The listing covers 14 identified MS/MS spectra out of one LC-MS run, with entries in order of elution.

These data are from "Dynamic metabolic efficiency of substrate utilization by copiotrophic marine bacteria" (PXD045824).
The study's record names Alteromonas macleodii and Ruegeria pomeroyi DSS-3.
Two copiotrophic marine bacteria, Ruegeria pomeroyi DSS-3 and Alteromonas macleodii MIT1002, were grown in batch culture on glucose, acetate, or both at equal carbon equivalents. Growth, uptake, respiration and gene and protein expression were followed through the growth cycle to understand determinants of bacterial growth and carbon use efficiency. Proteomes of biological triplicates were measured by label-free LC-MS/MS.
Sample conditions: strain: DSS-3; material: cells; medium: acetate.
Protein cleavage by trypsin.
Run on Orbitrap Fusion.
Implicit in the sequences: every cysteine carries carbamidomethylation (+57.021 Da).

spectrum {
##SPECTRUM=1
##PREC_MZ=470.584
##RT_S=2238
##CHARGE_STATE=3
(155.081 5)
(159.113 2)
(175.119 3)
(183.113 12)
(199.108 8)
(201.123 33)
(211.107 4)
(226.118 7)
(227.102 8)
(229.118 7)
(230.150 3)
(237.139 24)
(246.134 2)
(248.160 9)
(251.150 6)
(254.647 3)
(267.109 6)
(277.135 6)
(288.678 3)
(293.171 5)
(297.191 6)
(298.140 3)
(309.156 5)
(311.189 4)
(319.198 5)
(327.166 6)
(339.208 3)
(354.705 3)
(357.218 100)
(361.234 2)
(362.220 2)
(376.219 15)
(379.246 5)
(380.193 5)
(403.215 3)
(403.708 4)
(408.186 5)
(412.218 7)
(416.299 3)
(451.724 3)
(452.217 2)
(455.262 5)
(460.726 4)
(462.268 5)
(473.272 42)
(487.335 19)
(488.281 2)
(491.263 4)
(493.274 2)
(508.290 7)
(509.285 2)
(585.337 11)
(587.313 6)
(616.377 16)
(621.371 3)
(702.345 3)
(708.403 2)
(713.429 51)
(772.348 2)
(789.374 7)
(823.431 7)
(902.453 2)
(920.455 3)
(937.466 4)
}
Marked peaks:
248.160 y2
319.198 y3
376.219 y4
473.272 y5
237.139 y5 2+
587.313 y6
702.345 y7
789.374 y8
902.453 y9
379.246 b3
508.290 b4
254.647 b4 2+
621.371 b5
311.189 b5 2+
708.403 b6
354.705 b6 2+
823.431 b7
412.218 b7 2+
937.466 b8
230.150 y2-H2O
455.262 y5-H2O
772.348 y8-NH3
361.234 b3-H2O
362.220 b3-NH3
491.263 b4-NH3
246.134 b4-NH3 2+
403.215 b7-H2O 2+
403.708 b7-NH3 2+
920.455 b8-NH3
460.726 b8-NH3 2+
226.118 internal-PGA
327.166 internal-PGAT
380.193 internal-LHE
493.274 internal-LHEL
First choice: KLHELSDNPGATK, 0.99

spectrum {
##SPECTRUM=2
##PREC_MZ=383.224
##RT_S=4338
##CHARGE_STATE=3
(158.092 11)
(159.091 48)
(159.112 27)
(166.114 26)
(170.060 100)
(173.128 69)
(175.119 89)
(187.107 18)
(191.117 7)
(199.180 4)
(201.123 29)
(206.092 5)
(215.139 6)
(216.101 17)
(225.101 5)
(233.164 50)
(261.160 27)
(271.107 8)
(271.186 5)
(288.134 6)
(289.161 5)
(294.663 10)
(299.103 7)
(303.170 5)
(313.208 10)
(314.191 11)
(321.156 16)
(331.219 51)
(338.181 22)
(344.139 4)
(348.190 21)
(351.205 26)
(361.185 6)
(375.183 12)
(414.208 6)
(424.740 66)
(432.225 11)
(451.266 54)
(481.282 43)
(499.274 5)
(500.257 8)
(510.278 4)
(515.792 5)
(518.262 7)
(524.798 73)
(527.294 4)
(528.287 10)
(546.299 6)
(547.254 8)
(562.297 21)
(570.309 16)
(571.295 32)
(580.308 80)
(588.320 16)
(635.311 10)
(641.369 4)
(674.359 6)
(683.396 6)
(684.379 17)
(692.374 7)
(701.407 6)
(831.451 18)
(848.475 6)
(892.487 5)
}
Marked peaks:
175.119 y1
331.219 y2
166.114 y2 2+
588.320 y5
294.663 y5 2+
701.407 y6
351.205 y6 2+
848.475 y7
424.740 y7 2+
481.282 y8 2+
524.798 y9 2+
187.107 b2
158.092 y1-NH3
313.208 y2-H2O
314.191 y2-NH3
499.274 y4-H2O
500.257 y4-NH3
570.309 y5-H2O
571.295 y5-NH3
683.396 y6-H2O
684.379 y6-NH3
831.451 y7-NH3
515.792 y9-H2O 2+
159.112 a2
173.128 internal-SI-CO
201.123 internal-SI
233.164 internal-IF-CO
261.160 internal-IF
348.190 internal-SIF
414.208 internal-AADR
First choice: VSIFIAADRR, 0.99

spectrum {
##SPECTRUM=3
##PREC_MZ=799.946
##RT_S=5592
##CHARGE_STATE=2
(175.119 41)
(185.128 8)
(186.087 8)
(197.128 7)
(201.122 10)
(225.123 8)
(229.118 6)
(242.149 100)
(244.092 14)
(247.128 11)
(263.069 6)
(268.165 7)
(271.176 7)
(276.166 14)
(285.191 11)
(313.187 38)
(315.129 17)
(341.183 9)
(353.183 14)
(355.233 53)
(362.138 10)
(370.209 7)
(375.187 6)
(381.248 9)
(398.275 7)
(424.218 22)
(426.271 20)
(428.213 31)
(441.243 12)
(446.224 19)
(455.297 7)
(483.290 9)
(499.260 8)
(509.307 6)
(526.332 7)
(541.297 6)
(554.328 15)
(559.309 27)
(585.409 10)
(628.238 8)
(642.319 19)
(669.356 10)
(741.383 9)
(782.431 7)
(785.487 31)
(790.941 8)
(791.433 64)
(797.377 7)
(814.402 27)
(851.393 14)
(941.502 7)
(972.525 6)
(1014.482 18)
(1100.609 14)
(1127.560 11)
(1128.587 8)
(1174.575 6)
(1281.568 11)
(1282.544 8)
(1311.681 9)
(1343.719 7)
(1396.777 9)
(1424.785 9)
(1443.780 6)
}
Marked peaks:
175.119 y1
585.409 y5
785.487 y7
1100.609 y10
1343.719 y12
499.260 b4
814.402 b7
1014.482 b9
1127.560 b10
1311.681 b12
1424.785 b13
271.176 y2-NH3
455.297 y4-NH3
797.377 b7-NH3
1396.777 a13
790.941 precursor-H2O 2+
791.433 precursor-NH3 2+
First choice: RVNELSDAEILAIR, 0.99

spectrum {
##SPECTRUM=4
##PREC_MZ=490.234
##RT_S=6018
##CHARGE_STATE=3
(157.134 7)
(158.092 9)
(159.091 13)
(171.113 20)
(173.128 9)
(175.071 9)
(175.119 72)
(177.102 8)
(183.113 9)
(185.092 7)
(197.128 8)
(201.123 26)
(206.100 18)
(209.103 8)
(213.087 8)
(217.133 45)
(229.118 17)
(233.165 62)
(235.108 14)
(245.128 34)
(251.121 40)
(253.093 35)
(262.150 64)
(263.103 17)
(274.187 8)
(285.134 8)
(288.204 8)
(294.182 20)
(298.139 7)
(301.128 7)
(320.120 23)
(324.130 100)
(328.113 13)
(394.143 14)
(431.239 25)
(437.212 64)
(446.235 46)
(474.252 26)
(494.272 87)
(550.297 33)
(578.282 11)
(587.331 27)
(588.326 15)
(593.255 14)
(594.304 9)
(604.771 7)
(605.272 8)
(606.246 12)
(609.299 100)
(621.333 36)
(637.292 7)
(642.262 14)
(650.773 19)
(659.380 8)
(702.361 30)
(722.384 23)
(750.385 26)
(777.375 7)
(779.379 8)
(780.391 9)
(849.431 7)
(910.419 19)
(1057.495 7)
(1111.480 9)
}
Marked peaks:
294.182 y2
431.239 y3
594.304 y4
780.391 y5
1111.480 y8
604.771 y9 2+
233.165 a2
159.091 imm W
605.272 y9 2+ M+1
First choice: FLPDDTWYHFK, 0.90

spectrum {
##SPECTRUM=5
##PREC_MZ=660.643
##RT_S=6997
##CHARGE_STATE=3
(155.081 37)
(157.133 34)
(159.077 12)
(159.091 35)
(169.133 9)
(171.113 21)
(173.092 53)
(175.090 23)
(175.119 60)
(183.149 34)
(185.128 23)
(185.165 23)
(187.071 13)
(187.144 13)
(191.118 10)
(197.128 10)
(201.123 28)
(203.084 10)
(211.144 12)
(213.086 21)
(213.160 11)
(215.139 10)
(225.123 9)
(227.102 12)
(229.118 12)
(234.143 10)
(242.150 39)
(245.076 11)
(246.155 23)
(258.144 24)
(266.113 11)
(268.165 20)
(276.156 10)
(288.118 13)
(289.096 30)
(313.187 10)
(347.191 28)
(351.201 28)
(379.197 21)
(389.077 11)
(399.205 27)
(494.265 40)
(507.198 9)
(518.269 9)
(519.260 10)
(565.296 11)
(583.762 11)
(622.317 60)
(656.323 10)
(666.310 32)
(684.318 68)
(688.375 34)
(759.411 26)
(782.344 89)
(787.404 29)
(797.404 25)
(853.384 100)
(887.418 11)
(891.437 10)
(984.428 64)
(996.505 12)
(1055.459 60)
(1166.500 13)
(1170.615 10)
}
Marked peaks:
276.156 y2
347.191 y3
494.265 y4
565.296 y5
622.317 y6
782.344 y7
853.384 y8
984.428 y9
1055.459 y10
173.092 b2
288.118 b3
684.318 b7
797.404 b8
996.505 b10
258.144 y2-H2O
1166.500 y11-NH3
155.081 b2-H2O
666.310 b7-H2O
656.323 a7
159.077 internal-AD-CO
175.090 internal-AM-CO
183.149 internal-PL-CO
187.071 internal-AD
203.084 internal-AM
211.144 internal-PL
242.150 internal-LQ
245.076 internal-DE
268.165 internal-GPL
289.096 internal-ACG
313.187 internal-LQA
First choice: TADEGPLLQAMACGAFAEK, 0.99

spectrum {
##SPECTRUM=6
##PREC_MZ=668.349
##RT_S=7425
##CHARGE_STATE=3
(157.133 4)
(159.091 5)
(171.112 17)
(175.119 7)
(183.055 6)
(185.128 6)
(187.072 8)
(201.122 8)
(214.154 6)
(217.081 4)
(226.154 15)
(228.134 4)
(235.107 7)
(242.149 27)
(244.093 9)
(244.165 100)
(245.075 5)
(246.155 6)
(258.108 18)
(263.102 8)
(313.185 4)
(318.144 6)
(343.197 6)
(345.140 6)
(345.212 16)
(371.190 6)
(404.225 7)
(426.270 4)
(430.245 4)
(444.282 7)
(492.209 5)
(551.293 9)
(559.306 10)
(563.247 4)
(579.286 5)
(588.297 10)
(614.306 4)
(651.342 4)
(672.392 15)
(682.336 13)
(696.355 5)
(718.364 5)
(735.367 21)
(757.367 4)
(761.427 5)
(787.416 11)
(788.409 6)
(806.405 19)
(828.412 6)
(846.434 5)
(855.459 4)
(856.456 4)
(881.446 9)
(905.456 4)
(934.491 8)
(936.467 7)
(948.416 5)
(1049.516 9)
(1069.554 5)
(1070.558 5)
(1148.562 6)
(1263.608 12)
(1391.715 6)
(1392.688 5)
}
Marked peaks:
244.165 y2
345.212 y3
444.282 y4
559.306 y5
672.392 y6
787.416 y7
934.491 y8
1049.516 y9
1148.562 y10
1263.608 y11
1391.715 y12
696.355 y12 2+
788.409 y14 2+
881.446 y16 2+
242.149 b3
313.185 b4
855.459 b9
1069.554 b11
226.154 y2-H2O
426.270 y4-H2O
214.154 a3
157.133 internal-IA-CO
171.112 internal-GI
185.128 internal-IA
187.072 internal-AD
201.122 internal-VT
235.107 internal-DF-CO
258.108 internal-ADA
263.102 internal-DF
343.197 internal-KDV
371.190 internal-IADA
856.456 b9 M+1
1070.558 b11 M+1
First choice: AGIADALKDVDFDLDVTPK, 0.99

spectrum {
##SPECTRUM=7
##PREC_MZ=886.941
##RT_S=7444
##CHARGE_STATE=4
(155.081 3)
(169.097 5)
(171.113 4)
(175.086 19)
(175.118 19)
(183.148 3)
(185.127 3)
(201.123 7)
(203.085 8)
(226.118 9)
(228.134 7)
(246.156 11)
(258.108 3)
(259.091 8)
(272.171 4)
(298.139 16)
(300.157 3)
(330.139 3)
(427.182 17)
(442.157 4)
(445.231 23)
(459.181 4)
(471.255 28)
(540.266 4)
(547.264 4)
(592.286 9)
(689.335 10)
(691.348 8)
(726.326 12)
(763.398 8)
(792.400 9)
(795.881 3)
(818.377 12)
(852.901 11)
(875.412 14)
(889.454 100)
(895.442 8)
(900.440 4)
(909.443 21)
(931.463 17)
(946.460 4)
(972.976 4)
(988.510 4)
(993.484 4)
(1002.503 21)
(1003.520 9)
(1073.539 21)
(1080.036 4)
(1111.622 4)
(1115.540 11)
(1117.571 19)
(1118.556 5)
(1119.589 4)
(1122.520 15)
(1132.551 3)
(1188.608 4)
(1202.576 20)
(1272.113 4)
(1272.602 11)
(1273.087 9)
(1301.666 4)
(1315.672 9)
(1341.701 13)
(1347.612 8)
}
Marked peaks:
175.118 y1
592.286 y5
691.348 y6
792.400 y7
889.454 y8
445.231 y8 2+
1117.571 y10
1188.608 y11
1301.666 y12
471.255 b4
852.901 b15 2+
909.443 b16 2+
993.484 b18 2+
1122.520 b20 2+
1272.113 b23 2+
226.118 b2-NH3
900.440 b16-H2O 2+
155.081 internal-PG
169.097 internal-PA
185.127 internal-LA
201.123 internal-TV
203.085 internal-AM
228.134 internal-NL
258.108 internal-GEA
259.091 internal-EE
298.139 internal-PAE
300.157 internal-LAD
427.182 internal-PAEE
540.266 internal-PAEEL
First choice: NKIDPGEAMDKNLYDLPAEELADIPTVCGSLR, 0.90
Apparently also in the isolation window: SNQELEAAIEAAWDAR (2+), giving y2 246.156, b3 330.139, b4 459.181, y4 547.264, y6 689.335, y7 818.377, y8 931.463, y9 1002.503, y10 1073.539, y11 1202.576

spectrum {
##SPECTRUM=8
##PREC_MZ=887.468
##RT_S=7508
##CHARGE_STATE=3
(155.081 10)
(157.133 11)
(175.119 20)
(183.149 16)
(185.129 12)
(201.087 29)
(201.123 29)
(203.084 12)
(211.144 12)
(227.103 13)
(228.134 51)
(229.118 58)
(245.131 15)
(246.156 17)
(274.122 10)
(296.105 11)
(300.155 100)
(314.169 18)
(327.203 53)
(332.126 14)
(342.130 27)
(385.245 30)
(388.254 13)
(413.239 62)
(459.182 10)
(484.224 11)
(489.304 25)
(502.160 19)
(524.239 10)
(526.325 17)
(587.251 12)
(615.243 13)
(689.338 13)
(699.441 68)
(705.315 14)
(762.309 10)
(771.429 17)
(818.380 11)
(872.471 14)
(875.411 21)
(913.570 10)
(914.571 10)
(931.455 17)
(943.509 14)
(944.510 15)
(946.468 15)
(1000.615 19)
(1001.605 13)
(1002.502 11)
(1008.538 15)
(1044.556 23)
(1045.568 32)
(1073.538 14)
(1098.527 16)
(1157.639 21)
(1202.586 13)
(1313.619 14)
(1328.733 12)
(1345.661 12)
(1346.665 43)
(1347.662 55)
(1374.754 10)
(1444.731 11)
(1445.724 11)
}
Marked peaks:
388.254 y4
489.304 y5
699.441 y7
913.570 y9
1000.615 y10
229.118 b2
300.155 b3
413.239 b4
526.325 b5
946.468 y18-NH3 2+
201.123 a2
385.245 a4
314.169 internal-EAI
342.130 internal-PED
502.160 internal-PEDC
615.243 internal-PEDCI
762.309 internal-PEDCIF
914.571 y9 M+1
First choice: VEAIIPEDCIFASNTSTLPITGLAK, 0.90
Apparently also in the isolation window: EAMLGLITATPDLDALK (2+), giving b2 201.087, b3 332.126, y7 771.429, y8 872.471, y9 943.509, y10 1044.556, y11 1157.639

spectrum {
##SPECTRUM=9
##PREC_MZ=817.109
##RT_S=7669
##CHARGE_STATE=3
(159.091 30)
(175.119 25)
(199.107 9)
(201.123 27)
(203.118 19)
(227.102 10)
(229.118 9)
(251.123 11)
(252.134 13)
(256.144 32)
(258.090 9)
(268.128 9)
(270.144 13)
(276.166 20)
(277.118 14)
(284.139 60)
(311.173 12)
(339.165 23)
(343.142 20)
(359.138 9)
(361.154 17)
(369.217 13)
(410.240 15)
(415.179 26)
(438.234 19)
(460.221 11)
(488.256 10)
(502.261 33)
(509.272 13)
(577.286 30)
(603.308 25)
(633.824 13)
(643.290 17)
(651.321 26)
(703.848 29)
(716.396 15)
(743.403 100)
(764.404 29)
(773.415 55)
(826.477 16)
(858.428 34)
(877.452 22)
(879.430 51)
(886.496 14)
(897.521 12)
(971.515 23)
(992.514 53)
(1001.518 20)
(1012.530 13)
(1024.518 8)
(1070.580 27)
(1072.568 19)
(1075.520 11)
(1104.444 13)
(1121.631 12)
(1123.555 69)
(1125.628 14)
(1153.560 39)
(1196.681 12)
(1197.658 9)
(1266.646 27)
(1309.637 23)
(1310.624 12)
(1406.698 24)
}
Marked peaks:
175.119 y1
276.166 y2
743.403 y6
858.428 y7
971.515 y8
1070.580 y9
877.452 b9
1024.518 b10
1153.560 b11
577.286 b11 2+
1266.646 b12
633.824 b12 2+
First choice: LAAHPNSSVFELIVLDPEQITR, 0.90
Apparently also in the isolation window: VTCVPCTPEFWADLGLTPETR (3+), giving b2 201.123, b3 361.154, b4 460.221, y4 502.261, y5 603.308, y6 716.396, y7 773.415, y8 886.496, y9 1001.518, y10 1072.568

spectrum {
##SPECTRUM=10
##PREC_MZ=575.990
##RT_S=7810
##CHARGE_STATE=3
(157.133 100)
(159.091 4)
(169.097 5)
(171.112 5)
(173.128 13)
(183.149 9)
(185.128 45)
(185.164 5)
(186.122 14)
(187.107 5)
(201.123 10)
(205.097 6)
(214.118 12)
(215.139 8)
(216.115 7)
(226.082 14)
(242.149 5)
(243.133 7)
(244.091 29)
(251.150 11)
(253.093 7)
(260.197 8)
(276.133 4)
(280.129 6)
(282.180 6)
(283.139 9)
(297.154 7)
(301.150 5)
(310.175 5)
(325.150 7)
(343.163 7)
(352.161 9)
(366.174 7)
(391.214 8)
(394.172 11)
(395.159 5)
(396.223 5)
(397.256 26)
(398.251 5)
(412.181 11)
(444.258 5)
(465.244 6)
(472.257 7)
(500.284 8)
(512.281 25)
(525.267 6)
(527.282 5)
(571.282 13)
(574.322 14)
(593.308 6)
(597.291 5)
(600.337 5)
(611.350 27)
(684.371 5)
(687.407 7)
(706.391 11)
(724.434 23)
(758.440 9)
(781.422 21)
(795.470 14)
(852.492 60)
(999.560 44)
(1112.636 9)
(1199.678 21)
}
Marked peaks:
260.197 y2
397.256 y3
512.281 y4
611.350 y5
724.434 y6
795.470 y7
852.492 y8
999.560 y9
500.284 y9 2+
1112.636 y10
1199.678 y11
600.337 y11 2+
185.128 b2
527.282 b5
597.291 b6-NH3
781.422 b15-H2O 2+
157.133 a2
169.097 internal-VS-H2O
173.128 internal-SL-CO
186.122 internal-NV-CO
187.107 internal-VS
201.123 internal-SL
205.097 internal-FG
214.118 internal-NV
215.139 internal-LE-CO
226.082 internal-EN-H2O
242.149 internal-GAL
243.133 internal-LE
244.091 internal-EN
251.150 internal-HL
253.093 internal-DH
276.133 internal-FGA
283.139 internal-NVS-H2O
301.150 internal-NVS
325.150 internal-ENV-H2O
343.163 internal-ENV
352.161 internal-VDH
366.174 internal-DHL
465.244 internal-LVDH
First choice: ALENVSLFGALVDHLK, 0.99
Apparently also in the isolation window: IGLGMLTGGGLALANELK (3+), giving b2 171.112, b5 472.257, y5 574.322, y6 687.407, y7 758.440

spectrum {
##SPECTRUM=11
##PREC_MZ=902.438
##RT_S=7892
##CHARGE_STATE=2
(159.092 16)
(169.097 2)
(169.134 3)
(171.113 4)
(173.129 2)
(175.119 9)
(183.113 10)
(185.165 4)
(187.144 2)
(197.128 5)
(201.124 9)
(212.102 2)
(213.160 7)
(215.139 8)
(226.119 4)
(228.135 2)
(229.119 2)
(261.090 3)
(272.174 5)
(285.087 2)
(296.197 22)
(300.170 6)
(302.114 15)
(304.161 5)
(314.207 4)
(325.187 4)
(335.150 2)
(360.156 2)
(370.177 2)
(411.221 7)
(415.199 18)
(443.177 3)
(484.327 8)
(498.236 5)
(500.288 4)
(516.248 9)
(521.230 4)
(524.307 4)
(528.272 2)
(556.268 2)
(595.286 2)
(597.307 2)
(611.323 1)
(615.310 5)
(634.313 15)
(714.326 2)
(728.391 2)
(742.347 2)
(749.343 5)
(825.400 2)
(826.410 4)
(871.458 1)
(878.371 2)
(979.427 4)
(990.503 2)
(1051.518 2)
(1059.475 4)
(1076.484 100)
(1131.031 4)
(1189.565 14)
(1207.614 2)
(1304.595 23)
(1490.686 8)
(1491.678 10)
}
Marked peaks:
175.119 y1
335.150 y2
521.230 y3
634.313 y4
749.343 y5
979.427 y7
1076.484 y8
1189.565 y9
595.286 y9 2+
1304.595 y10
1490.686 y11
201.124 b2
314.207 b3
500.288 b4
615.310 b5
728.391 b6
183.113 b2-H2O
296.197 b3-H2O
597.307 b5-H2O
173.129 a2
187.144 internal-TL-CO
197.128 internal-TL-H2O
215.139 internal-TL
229.119 internal-DI
272.174 internal-LW-CO
300.170 internal-LW
302.114 internal-WD
415.199 internal-LWD
443.177 internal-PTED
516.248 internal-TLWD
159.092 imm W
1491.678 y11 M+1
First choice: VTLWDIPTEDLWCR, 0.99

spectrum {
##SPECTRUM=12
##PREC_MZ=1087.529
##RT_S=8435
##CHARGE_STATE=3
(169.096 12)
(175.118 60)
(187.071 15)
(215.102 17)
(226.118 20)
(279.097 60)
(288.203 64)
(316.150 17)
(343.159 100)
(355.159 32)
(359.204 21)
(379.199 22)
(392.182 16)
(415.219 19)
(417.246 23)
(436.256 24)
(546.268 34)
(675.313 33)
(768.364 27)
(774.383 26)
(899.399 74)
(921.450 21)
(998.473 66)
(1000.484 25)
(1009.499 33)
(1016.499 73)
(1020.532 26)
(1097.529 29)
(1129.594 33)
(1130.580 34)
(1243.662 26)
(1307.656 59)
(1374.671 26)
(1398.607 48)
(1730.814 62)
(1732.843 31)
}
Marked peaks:
175.118 y1
768.364 y7
899.399 y8
998.473 y9
1097.529 y10
1398.607 y13
1009.499 y19 2+
316.150 b3
415.219 b4
1000.484 y19-H2O 2+
436.256 internal-PPQL
First choice: SDIVWWEAGAQPPQLLADGEVVMSTAYNGR, 0.90

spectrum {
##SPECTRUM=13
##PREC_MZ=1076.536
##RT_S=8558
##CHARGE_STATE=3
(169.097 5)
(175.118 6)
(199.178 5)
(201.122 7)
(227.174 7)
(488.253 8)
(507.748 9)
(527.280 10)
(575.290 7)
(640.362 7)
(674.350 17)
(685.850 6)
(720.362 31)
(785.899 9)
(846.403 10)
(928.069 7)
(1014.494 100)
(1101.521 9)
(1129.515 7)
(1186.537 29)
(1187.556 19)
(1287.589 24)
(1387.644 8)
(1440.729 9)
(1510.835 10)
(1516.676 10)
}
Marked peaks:
175.118 y1
488.253 y5
575.290 y6
674.350 y7
846.403 y9
1014.494 y11
507.748 y11 2+
1129.515 y12
1186.537 y13
1287.589 y14
227.174 b2
527.280 b5
640.362 b6
1101.521 b10
199.178 a2
169.097 internal-PA
201.122 internal-IS
First choice: LIANDISMNEIATAIAAEVTGDPAGDVSGANAR, 0.90

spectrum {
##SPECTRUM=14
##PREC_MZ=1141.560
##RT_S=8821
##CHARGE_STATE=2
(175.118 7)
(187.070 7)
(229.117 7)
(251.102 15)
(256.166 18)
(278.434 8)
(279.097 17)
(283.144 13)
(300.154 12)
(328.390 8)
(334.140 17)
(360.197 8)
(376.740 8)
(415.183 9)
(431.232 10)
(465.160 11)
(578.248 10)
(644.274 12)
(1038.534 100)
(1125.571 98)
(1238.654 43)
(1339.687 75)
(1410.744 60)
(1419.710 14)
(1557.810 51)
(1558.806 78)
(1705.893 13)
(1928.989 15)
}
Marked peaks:
175.118 y1
360.197 y3
431.232 y4
1038.534 y9
1125.571 y10
1238.654 y11
1339.687 y12
1410.744 y13
1557.810 y14
187.070 b2
300.154 b3
415.183 b4
578.248 b5
229.117 internal-DI
251.102 internal-SY
279.097 internal-DY
1558.806 y14 M+1
First choice: ADIDYFFATLSPFSYLAGQR, 0.99